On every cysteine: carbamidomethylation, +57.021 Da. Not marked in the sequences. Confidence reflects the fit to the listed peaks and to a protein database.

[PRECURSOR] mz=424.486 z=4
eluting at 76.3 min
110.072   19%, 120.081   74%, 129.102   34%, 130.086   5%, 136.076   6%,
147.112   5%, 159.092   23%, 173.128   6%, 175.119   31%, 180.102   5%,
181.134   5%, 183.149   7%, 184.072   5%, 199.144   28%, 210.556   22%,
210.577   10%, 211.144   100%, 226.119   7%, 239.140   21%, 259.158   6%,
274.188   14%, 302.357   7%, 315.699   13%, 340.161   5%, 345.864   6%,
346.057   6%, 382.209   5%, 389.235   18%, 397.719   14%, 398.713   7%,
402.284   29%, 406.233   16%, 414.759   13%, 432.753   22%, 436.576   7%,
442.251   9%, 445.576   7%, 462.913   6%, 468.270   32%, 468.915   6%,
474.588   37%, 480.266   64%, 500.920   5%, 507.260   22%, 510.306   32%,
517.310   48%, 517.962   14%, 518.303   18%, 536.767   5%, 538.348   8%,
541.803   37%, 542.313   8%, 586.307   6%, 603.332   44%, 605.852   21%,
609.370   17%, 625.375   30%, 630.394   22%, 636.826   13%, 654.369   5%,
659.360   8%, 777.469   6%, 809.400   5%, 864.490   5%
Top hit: (+42.01)-TLNNKFASFIDKVR (firm)
Mods: acetylation on the N-terminus
Formula: C77H123N21O22
Bonds covered: 13 of 13
Neutral mass: 1693.915 Da
Order not fixed by the main ion series: none
Assignments:
mz,ion
175.119,y1
274.188,y2
402.284,y3
517.310,y4
259.158,y4++
630.394,y5
315.699,y5++
777.469,y6
389.235,y6++
864.490,y7
432.753,y7++
468.270,y8++
541.803,y9++
605.852,y10++
442.251,y11+++
480.266,y12+++
517.962,y13+++
474.588,b12+++
239.140,b2-H2O
120.081,Imm-F

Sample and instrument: The material is from Homo sapiens. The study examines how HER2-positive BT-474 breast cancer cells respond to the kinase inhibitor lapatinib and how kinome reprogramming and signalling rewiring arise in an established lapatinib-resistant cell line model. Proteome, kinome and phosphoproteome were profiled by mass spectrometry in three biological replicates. Digestion: trypsin. The experiment used HCD for fragmentation.